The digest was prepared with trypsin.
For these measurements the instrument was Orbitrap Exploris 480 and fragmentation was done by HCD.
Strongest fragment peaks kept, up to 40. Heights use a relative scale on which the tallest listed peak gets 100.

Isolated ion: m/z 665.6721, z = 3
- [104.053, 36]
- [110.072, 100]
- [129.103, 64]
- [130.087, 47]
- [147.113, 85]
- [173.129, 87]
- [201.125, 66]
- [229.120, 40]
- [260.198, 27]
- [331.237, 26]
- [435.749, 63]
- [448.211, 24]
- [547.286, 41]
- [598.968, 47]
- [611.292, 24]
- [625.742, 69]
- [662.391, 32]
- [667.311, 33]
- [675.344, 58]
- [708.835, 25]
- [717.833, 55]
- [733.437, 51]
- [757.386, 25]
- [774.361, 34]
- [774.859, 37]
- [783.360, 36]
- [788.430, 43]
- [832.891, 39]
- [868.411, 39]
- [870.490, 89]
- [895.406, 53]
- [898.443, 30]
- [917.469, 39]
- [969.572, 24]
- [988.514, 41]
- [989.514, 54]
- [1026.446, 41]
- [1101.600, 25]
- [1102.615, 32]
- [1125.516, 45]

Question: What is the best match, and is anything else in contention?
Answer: SLGSHNANNMVHATMVALK
Posterior probability: 99%
Could also be: n/a

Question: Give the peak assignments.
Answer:
104.05: imm M
110.07: imm H
129.10: y1-H2O
130.09: y1-NH3
147.11: y1
173.13: a2
201.13: b2
260.20: y2
331.24: y3
435.75: y8++
448.21: b9++
598.97: y17+++
662.39: y6
667.31: b7
708.84: b14-H2O++
717.83: b14++
733.44: y7
757.39: y14++
774.36: b15-H2O++
774.86: b15-H2O++ M+1
783.36: b15++
832.89: b16++
868.41: b17++
870.49: y8
895.41: b9
969.57: y9
1026.45: b10
1125.52: b11
Probably mixed in: EVLAEIQGSEVR/2 at m/z 665.36, with b2 229.12, y5 547.29, y6 675.34, y7 788.43, y8 917.47, y9 988.51, y10 1101.60